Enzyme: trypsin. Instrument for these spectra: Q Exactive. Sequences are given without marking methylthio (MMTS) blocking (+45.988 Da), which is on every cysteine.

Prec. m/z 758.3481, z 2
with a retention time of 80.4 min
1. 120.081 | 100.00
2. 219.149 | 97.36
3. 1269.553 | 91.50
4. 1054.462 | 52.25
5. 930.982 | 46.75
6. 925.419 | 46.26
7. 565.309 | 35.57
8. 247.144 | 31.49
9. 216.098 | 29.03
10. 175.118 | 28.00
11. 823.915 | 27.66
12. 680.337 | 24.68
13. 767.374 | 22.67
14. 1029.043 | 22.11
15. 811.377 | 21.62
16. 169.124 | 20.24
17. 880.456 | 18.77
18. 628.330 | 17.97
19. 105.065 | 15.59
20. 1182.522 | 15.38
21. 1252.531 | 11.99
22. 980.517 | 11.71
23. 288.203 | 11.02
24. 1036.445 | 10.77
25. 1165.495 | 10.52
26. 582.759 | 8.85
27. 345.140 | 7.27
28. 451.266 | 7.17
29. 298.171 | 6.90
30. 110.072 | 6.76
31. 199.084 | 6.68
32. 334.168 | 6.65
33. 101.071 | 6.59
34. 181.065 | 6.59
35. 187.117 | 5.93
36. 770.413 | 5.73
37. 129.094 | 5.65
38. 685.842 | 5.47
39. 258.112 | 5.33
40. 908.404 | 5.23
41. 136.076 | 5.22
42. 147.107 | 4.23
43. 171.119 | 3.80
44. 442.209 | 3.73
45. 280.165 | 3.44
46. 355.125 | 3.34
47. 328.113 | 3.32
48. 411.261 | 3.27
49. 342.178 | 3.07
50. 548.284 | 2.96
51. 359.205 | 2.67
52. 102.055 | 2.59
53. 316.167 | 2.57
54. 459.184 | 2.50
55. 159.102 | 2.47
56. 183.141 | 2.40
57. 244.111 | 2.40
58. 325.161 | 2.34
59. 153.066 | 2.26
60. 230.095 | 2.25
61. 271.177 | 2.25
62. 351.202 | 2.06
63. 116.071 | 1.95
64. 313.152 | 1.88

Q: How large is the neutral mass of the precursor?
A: Result 1514.682 Da; calc: (m/z − 1.00728) × 2.

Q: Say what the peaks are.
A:
| m/z | ion |
|---|---|
| 101.071 | imm Q |
| 102.055 | imm E |
| 120.081 | imm F |
| 136.076 | imm Y |
| 175.118 | y1 |
| 216.098 | int(SQ) |
| 219.149 | a2 |
| 247.144 | b2 |
| 271.177 | y2-17 |
| 288.203 | y2 |
| 316.167 | b3-18 |
| 345.140 | int(SQE) |
| 451.266 | y3 |
| 459.184 | int(SQEN) |
| 548.284 | y4-17 |
| 565.309 | y4 |
| 582.759 | y9-18^2 |
| 680.337 | y5 |
| 811.377 | y6 |
| 925.419 | y7 |
| 1036.445 | y8-18 |
| 1054.462 | y8 |
| 1165.495 | y9-17 |
| 1182.522 | y9 |
| 1252.531 | y10-17 |
| 1269.553 | y10 |

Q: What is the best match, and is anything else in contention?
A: FVSQENMDNYLR [0.99]

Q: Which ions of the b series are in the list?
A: b2.

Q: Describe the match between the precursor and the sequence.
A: The error is -0.5 ppm, given a calculated m/z of 758.3485.

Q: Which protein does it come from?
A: complement subcomponent C1r (C1R, A0A8V0ZNL2), residues 11 to 22.